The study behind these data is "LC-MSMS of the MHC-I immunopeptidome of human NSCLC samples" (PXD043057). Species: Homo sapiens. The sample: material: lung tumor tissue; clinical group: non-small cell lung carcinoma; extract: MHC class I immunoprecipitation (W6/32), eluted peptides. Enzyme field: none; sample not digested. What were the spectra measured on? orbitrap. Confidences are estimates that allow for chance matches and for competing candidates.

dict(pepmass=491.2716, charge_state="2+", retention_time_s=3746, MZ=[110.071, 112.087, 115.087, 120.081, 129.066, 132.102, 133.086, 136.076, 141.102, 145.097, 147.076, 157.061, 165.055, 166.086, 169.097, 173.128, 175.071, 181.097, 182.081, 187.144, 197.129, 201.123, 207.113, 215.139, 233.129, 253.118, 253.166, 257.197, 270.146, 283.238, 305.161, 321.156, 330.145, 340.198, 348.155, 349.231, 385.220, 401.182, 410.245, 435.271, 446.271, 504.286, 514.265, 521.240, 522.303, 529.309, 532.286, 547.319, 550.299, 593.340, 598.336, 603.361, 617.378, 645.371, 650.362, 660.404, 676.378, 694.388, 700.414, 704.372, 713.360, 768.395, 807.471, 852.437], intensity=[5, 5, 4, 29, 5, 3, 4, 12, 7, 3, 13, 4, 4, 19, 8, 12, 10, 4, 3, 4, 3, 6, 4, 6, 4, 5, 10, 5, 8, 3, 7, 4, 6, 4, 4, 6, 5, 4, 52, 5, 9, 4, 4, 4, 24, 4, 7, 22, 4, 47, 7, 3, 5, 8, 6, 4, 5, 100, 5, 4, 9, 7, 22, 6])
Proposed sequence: SSITASLRF
Posterior probability: 0.99
PTMs: none
Calculated monoisotopic mass: 980.5291 Da
Precursor mass error: -0.5 ppm
Share of listed intensity explained: 52%
Backbone bonds with an ion: 6 of 8
Neutral mass: 980.529 Da
Stretches of unproven order: L7-R8
Peak labels:
| m/z | ion |
|---|---|
| 112.087 | immonium R-NH3 |
| 120.081 | immonium F |
| 147.076 | a2 |
| 157.061 | b2-H2O |
| 166.086 | y1 |
| 173.128 | internal SI-CO |
| 175.071 | b2 |
| 187.144 | internal IT-CO |
| 197.129 | internal IT-H2O |
| 201.123 | internal SI |
| 215.139 | internal IT |
| 270.146 | b3-H2O |
| 305.161 | y2-NH3 |
| 435.271 | y3 |
| 522.303 | y4 |
| 593.340 | y5 |
| 676.378 | y6-H2O |
| 694.388 | y6 |
| 807.471 | y7 |